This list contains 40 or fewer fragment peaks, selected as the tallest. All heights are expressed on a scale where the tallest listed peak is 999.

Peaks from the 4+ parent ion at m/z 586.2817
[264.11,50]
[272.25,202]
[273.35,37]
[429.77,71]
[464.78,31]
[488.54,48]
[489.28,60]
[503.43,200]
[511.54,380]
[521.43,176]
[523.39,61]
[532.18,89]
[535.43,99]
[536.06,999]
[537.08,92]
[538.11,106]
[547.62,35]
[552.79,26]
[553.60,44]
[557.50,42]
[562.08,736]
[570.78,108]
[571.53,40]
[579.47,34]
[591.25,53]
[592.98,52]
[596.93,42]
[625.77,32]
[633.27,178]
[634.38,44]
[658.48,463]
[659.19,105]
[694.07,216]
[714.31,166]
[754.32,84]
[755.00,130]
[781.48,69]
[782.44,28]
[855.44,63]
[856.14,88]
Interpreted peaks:
- 272.25: y2
- 536.06: y4
- 633.27: y5
- 521.43: y13³⁺
- 714.31: y18³⁺
- 694.07: b13-H3PO4²⁺
- 538.11: b15-H3PO4³⁺
- 658.48: b18-H3PO4³⁺
- 535.43: y5-H3PO4 or b5-H2O
- 562.08: parent-H3PO4⁴⁺
- 537.08: y4 13C
- 634.38: y5 13C
Proposed peptide: SDPPRLDAPRPTT[+79.9663]PKPPS[+79.9663]PR
How sure: possible
Other contenders: S[+79.9663]DPPRLDAPRPTTPKPPS[+79.9663]PR - unlikely; SDPPRLDAPRPT[+79.9663]TPKPPS[+79.9663]PR - unlikely

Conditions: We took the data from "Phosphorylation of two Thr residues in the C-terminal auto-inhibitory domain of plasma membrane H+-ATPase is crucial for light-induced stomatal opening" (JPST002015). Sample source (organism): Arabidopsis thaliana. Sample details: material: guard cell protoplasts; extract: phosphopeptides (HAMMOC enrichment). For digestion, trypsin was used. Mass spectrometer: LTQ Orbitrap. Low-resolution MS/MS; allow 0.5 m/z on fragment masses.